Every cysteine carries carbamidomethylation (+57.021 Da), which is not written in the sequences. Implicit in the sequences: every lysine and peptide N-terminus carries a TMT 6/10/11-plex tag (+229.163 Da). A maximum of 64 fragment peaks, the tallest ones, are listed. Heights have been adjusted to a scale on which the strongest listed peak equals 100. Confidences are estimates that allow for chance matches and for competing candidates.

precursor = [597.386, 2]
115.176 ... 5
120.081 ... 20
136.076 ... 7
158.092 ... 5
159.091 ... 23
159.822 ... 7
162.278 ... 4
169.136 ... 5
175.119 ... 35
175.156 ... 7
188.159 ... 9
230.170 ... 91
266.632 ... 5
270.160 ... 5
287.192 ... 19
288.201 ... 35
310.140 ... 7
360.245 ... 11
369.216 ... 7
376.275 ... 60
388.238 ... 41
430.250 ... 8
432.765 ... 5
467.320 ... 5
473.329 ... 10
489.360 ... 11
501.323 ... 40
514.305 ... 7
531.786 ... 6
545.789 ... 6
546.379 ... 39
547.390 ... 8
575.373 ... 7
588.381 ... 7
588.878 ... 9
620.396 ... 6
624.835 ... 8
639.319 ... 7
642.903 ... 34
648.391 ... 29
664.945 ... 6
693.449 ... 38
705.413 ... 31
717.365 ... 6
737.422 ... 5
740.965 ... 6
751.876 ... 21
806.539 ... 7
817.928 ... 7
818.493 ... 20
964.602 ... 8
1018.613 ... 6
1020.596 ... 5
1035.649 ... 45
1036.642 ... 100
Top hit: GTLFGLK
Reliability: very strong, 99%
Alternative assignments: nothing close
PTMs: only the fixed ones
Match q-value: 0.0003
Precursor neutral mass: 1192.757 Da
Residues whose order the peaks leave open: none
What each peak is: 376.275 y1+, 489.360 y2+, 546.379 y3+, 693.449 y4+, 806.539 y5+, 287.192 b1+, 388.238 b2+, 501.323 b3+, 648.391 b4+, 705.413 b5+, 818.493 b6+, 360.245 a2+, 473.329 a3+, 620.396 a4+, 588.381 prec-H2O++, 588.878 prec-NH3++, 120.081 F immonium, 230.170 tag ion

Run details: Sample species: Qipengyuania flava. The study asks how the cold-seep bacterium Erythrobacter flavus 21-3, which lacks the Sox complex, oxidises thiosulfate and makes zero-valent sulfur. TMT proteomics compared cells grown in 2216E medium with or without 40 mM thiosulfate, harvested at 18 h and 36 h, in three biological replicates. Candidate genes were then tested with knockout mutants. Sample details: strain: 21-3; genome: CP032228; material: cells; genotype: wild type; medium: 2216E marine broth in artificial seawater. Peptides were generated by digestion with trypsin. Mass spectrometer: Q Exactive Plus. Fragmentation method: HCD.